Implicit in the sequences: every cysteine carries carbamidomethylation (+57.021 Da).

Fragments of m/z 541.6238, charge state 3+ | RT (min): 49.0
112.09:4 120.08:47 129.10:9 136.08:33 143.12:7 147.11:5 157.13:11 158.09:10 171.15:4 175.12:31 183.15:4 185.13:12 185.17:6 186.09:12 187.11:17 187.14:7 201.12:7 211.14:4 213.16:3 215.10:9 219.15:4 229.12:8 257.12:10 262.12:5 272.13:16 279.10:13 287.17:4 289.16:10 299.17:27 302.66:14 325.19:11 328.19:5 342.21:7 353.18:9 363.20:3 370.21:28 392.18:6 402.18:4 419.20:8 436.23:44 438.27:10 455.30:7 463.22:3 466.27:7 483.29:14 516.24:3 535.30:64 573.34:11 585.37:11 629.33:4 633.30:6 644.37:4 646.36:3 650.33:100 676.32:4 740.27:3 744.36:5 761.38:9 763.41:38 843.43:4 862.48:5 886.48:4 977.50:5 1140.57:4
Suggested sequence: LANALYDVLDVFNR [0.99]
Modifications: none | Molecular formula: C74H115N19O22 | Monoisotopic mass: 1621.8464 Da | Error: +1.9 ppm | Backbone bonds with an ion: 12 of 13 | Protein: Talin 2 (EmuJ_001166200, A0A068XTY4) | Protein positions: 1499-1512 | Species: Echinococcus multilocularis | Residues the ladder does not order: L1-A2
Peak assignments: 112.09 is immonium R-NH3, 120.08 is immonium F, 136.08 is immonium Y, 157.13 is a2, 158.09 is y1-NH3, 175.12 is y1, 185.13 is b2, 185.17 is VL-CO internal, 186.09 is AN internal, 187.11 is DV-CO internal, 201.12 is LD-CO internal, 213.16 is VL internal, 215.10 is DV internal, 229.12 is LD internal, 257.12 is ANA internal, 262.12 is FN internal, 272.13 is y2-NH3, 279.10 is YD internal, 289.16 is y2, 299.17 is b3, 328.19 is DVL internal, 342.21 is a4, 353.18 is b4-NH3, 370.21 is b4, 392.18 is LYD internal, 419.20 is y3-NH3, 436.23 is y3, 455.30 is a5, 463.22 is ALYD internal, 466.27 is b5-NH3, 483.29 is b5, 535.30 is y4, 629.33 is b6-NH3, 633.30 is y5-NH3, 646.36 is b6, 650.33 is y5, 744.36 is b7-NH3, 761.38 is b7, 763.41 is y6, 843.43 is b8-NH3, 862.48 is y7, 977.50 is y8, 1140.57 is y9

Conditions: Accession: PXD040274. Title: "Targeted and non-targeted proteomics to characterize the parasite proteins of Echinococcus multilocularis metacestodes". Species of origin: Echinococcus multilocularis. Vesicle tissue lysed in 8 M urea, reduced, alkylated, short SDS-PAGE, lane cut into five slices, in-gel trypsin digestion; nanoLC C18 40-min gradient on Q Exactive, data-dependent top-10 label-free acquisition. Recorded for this sample: material: metacestode vesicle tissue; method: nanoLC C18, Q Exactive, data-dependent label-free. Digestion: trypsin. Ions fragmented via HCD.